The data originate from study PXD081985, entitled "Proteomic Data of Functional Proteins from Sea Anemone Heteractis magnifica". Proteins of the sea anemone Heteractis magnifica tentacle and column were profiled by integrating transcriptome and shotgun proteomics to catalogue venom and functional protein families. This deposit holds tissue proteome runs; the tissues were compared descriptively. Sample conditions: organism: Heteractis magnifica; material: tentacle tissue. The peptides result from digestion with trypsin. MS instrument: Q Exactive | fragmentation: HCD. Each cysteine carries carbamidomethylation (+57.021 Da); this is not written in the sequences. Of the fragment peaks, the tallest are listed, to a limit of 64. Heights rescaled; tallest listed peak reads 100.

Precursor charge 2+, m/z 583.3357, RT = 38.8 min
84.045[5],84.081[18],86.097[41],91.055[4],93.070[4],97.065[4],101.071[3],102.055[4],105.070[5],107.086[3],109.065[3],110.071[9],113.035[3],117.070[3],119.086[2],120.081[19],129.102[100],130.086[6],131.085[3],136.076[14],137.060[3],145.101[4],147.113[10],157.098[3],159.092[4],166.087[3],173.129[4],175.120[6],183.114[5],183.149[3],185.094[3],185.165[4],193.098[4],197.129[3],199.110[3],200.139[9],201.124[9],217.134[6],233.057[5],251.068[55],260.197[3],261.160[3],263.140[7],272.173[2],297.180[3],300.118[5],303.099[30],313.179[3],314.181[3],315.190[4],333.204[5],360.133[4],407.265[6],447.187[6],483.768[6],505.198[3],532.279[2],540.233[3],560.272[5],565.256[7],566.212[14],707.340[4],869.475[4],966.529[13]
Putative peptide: AKPSDFLFLK
Assignment confidence: 98%
Not ruled out: n/a
PTMs: none | Bond coverage: 5 of 9 | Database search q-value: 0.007 | Residues whose order the peaks leave open: A1-K2, S4-L7
Peak annotations:
m/z 129.102: y1-H2O+
m/z 86.097: Imm-L/I
m/z 120.081: Imm-F
m/z 84.081: Imm-K-NH3
m/z 966.529: y8+
m/z 147.113: y1+
m/z 200.139: b2+
m/z 130.086: y1-NH3+
m/z 483.768: y8++
m/z 447.187: int PSDF
m/z 407.265: y3+
m/z 183.114: b2-NH3+
m/z 300.118: int PSD
m/z 560.272: int PSDFL
m/z 707.340: int PSDFLF
m/z 869.475: y7+
m/z 260.197: y2+